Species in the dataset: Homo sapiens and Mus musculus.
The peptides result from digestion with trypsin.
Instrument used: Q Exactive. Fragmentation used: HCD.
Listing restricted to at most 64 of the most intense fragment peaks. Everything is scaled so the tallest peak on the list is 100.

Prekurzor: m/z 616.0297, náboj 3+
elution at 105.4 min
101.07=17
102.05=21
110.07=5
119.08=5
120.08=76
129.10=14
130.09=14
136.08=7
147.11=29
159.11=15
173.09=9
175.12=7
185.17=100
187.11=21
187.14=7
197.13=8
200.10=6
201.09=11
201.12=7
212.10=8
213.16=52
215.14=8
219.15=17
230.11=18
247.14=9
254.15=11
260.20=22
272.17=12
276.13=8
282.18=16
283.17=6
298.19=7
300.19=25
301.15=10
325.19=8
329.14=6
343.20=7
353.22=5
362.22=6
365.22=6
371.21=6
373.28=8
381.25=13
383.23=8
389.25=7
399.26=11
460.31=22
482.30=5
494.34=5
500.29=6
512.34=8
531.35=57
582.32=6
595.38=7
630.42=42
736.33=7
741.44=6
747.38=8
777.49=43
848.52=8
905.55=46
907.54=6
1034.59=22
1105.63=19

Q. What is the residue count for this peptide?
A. Residue count: 18.

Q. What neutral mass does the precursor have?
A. 1845.067 Da, calculated as (m/z − 1.00728) × 3.

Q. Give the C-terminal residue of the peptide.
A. The residue is lysine (K).

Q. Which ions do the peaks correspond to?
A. 147.11 = y1 +K | 260.20 = y2 +I | 373.28 = y3 +L | 187.14 = y3^2 | 460.31 = y4 +S | 531.35 = y5 +A | 630.42 = y6 +V | 777.49 = y7 +F | 389.25 = y7^2 | 848.52 = y8 +A | 905.55 = y9 +G | 1034.59 = y10 +E | 1105.63 = y11 +A | 213.16 = b2 +LV | 300.19 = b3 +S | 399.26 = b4 +V | 512.34 = b5 +L | 129.10 = y1-18 | 130.09 = y1-17 | 282.18 = b3-18 | 381.25 = b4-18 | 494.34 = b5-18 | 595.38 = b6-18 | 185.17 = a2 | 159.11 = VS-28 internal | 173.09 = AE-28 internal | 187.11 = VS internal | 197.13 = LT-18 internal | 200.10 = QA internal | 201.09 = AE internal | 201.12 = SL internal | 212.10 = TQ-18 internal | 215.14 = LT internal | 219.15 = FV-28 internal | 230.11 = TQ internal | 247.14 = FV internal | 276.13 = GAF internal | 301.15 = TQA internal | 325.19 = LTQ-18 internal | 343.20 = LTQ internal | 101.07 = imm. Q | 102.05 = imm. E | 120.08 = imm. F

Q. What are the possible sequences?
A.
1. LVSVLTQAEGAFVASLIK	0.99

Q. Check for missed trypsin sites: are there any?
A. Missed sites: 0.